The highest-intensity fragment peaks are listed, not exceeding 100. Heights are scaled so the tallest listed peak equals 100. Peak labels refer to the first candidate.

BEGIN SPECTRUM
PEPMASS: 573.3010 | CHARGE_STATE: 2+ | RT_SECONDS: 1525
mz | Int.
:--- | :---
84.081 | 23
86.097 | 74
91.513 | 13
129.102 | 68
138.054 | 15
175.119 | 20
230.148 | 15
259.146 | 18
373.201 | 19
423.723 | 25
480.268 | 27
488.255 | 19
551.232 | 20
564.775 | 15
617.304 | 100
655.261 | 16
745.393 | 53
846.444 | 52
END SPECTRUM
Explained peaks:
175.119  y1 +R
488.255  y4 +QAN
617.304  y5 +E
745.393  y6 +K
373.201  y6(2+)
846.444  y7 +T
423.723  y7(2+)
480.268  y8(2+) +L
230.148  TK internal
84.081  immonium K-NH3
86.097  immonium L/I
Plausible peptides:
- ADLTKEQANR	0.99
Mods: none
Formula: C46H80N16O18
Calculated monoisotopic mass: 1144.5836 Da
Matched intensity: 72%
Bond coverage: 6 of 9
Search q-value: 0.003
Protein match: DNA-binding protein HU-alpha (hupA, Q9HTL0)
Residues: 14-23
Protein's organism: Pseudomonas aeruginosa
Precursor neutral mass: 1144.587 Da

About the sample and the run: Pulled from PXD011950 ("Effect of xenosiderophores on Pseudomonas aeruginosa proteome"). The specimen is from Pseudomonas aeruginosa PAO1. Conditions of this sample: strain: PAO1; material: cell lysate; medium: iron-starvation medium. The protease used was trypsin. Instrument | Q Exactive.